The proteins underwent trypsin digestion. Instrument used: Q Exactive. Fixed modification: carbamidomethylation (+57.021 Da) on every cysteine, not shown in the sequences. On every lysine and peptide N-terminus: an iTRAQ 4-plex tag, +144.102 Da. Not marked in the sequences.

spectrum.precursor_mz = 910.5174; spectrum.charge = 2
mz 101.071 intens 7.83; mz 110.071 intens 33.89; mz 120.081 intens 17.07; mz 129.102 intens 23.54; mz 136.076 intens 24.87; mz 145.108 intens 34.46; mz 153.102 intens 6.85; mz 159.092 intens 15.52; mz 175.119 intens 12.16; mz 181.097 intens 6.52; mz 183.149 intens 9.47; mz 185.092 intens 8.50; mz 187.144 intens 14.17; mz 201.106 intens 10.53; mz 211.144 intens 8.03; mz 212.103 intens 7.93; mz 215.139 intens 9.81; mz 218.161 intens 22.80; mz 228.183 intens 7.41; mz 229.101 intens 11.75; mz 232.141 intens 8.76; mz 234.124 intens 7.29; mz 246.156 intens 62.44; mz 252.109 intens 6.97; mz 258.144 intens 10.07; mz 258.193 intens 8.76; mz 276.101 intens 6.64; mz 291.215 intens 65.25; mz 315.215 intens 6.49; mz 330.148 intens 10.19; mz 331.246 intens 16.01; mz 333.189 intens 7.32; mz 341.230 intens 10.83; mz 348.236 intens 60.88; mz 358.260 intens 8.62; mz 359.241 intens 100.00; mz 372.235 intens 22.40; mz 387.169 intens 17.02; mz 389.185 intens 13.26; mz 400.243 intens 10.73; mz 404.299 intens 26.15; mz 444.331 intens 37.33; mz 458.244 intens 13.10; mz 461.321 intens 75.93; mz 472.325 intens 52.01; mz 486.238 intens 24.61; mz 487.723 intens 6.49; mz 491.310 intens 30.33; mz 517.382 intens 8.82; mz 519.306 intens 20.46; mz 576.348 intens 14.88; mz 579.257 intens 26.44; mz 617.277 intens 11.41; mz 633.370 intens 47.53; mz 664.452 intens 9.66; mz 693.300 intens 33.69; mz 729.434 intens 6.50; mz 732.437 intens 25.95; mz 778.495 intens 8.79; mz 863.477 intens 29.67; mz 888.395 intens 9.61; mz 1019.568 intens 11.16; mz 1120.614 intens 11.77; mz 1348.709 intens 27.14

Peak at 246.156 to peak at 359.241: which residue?
Measured gap 113.085 versus residue mass 113.084: a match to leucine or isoleucine (L/I).

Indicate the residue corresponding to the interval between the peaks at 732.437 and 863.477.
The residue mass of methionine (M) is 131.040, which matches the gap of 131.040.

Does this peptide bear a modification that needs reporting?
No, there is none to report.

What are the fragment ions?
291.215: y1 | 348.236: y2 | 461.321: y3 | 576.348: y4 | 633.370: y5 | 732.437: y6 | 863.477: y7 | 1019.568: y9 | 1120.614: y10 | 1348.709: y12 | 246.156: b1 | 359.241: b2 | 472.325: b3 | 341.230: b2-H2O | 218.161: a1 | 331.246: a2 | 444.331: a3 | 183.149: internal LP-CO | 201.106: internal PM-CO | 211.144: internal LP | 229.101: internal PM | 258.144: internal TGV | 330.148: internal PMT | 387.169: internal PMTG | 389.185: internal MTGV | 486.238: internal PMTGV | 617.277: internal PMTGVM | 145.108: whole tag

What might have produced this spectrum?
TLLPMTGVMVGDIGK
How sure: 0.99

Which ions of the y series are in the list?
y1, y2, y3, y4, y5, y6, y7, y9, y10 and y12.

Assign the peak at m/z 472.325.
The ion b3 accounts for m/z 472.325: the first 3 residues (TLL), charge 1+.

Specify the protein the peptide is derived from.
Peroxisomal acyl-coenzyme A oxidase 3 (Acox3, Q9EPL9), residues 235 to 249.

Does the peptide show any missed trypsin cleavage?
It has none.